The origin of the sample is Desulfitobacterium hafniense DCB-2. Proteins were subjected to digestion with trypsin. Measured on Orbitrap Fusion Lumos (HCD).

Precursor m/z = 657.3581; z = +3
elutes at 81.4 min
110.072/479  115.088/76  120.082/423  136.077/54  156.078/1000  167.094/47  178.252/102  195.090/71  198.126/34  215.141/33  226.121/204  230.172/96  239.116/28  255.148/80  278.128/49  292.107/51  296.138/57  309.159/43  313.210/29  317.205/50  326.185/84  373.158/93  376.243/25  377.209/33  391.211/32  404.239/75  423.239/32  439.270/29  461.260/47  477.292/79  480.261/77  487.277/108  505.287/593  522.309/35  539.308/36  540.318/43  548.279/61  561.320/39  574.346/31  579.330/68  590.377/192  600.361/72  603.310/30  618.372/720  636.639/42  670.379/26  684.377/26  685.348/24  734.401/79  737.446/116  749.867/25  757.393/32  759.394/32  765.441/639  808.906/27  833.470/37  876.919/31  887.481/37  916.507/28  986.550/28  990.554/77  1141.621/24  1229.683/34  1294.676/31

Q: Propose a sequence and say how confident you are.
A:
1) (+229.16)-SSTIFPQM(+15.99)VGHTIAVH [firm]

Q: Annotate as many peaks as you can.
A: 110.072 (imm. H), 120.082 (imm. F), 156.078 (y1), 167.094 (GH-CO internal), 195.090 (GH internal), 198.126 (PQ-CO internal), 215.141 (TI internal), 226.121 (PQ internal), 230.172 (cleaved tag), 239.116 (HT internal), 255.148 (y2), 278.128 (GHT-H2O internal), 296.138 (GHT internal), 317.205 (b1), 326.185 (y3), 373.158 (PQM(+15.99) internal), 376.243 (a2), 404.239 (b2), 423.239 (HTIA internal), 439.270 (y4), 477.292 (a3), 487.277 (b3-H2O), 505.287 (b3), 522.309 (y5-H2O), 540.318 (y5), 590.377 (a4), 600.361 (b4-H2O), 603.310 (y11++), 618.372 (b4), 734.401 (y7), 737.446 (a5), 757.393 (b12-H2O++), 765.441 (b5), 833.470 (y8), 916.507 (y9-CH4SO), 990.554 (b7), 1141.621 (y11-CH4SO), 1229.683 (b10-CH4SO)

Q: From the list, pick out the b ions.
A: b1, b2, b3, b4, b5 and b7.